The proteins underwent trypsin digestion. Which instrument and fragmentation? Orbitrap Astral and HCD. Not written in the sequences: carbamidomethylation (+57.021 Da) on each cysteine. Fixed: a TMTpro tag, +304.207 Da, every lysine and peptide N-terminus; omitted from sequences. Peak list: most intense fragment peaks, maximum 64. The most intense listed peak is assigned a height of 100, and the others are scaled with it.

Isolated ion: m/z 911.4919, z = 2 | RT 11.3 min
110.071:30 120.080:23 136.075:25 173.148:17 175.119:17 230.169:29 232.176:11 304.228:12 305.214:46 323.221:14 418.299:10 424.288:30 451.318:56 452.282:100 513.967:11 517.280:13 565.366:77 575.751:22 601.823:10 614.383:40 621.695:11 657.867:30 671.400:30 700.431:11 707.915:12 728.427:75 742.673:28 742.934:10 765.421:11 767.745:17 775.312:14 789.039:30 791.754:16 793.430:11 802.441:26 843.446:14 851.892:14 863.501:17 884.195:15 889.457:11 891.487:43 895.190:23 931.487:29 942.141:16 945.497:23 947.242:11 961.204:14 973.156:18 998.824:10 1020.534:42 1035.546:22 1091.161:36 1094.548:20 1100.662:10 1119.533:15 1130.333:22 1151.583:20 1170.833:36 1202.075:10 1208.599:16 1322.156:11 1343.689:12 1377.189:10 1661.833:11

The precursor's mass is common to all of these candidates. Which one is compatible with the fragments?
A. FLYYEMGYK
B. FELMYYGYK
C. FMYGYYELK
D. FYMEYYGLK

A

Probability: 0.99
Assigned peaks:
* 452.282 = b1
* 565.366 = b2
* 728.427 = b3
* 451.318 = y1
* 305.214 = intact tag
* 891.487 = b4
* 1020.534 = b5
* 614.383 = y2
* 424.288 = a1
* 671.400 = y3
* 931.487 = y5
* 802.441 = y4
* 136.075 = immonium Y
* 120.080 = immonium F
* 1094.548 = y6
* 1151.583 = b6
* 863.501 = a4
* 1208.599 = b7
* 700.431 = a3